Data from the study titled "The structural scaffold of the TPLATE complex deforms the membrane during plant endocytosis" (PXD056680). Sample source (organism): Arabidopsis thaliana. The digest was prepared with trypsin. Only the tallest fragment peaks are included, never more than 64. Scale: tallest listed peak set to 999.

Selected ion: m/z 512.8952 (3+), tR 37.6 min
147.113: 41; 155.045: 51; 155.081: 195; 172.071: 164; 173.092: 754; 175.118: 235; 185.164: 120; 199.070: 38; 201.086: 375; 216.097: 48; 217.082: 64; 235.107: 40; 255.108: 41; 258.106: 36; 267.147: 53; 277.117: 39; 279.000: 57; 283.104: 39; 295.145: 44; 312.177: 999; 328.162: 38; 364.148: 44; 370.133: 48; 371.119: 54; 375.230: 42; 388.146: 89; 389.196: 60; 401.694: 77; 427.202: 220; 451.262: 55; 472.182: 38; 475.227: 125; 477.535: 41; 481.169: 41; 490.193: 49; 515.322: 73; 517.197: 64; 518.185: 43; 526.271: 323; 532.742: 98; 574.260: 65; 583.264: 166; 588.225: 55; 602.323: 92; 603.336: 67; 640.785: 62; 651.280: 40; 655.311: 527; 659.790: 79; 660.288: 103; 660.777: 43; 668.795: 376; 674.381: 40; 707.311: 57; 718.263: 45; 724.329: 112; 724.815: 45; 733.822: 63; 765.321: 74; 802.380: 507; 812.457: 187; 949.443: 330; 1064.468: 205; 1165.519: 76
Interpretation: AEGNTDFFEVDHR
P(correct): 99%
Monoisotopic mass: 1535.6641 Da
Bonds covered: 11 of 12
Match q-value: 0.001
Neutral mass: 1535.664 Da
Residues the ladder does not order: A1-E2
Peak identities:
mz,ion
172.071,internal GN
173.092,a2
175.118,y1
199.070,internal TD-18
201.086,b2
216.097,internal NT
217.082,internal TD
258.106,b3
267.147,internal FF-28
277.117,internal FE
295.145,internal FF
312.177,y2
328.162,y5^2+
364.148,internal TDF
388.146,internal GNTD
401.694,y6^2+
427.202,y3
475.227,y7^2+
526.271,y4
532.742,y8^2+
574.260,y9-18^2+
583.264,y9^2+
588.225,b6
655.311,y5
659.790,y11-18^2+
660.288,y11-17^2+
668.795,y11^2+
718.263,b7-17
802.380,y6
949.443,y7
1064.468,y8
1165.519,y9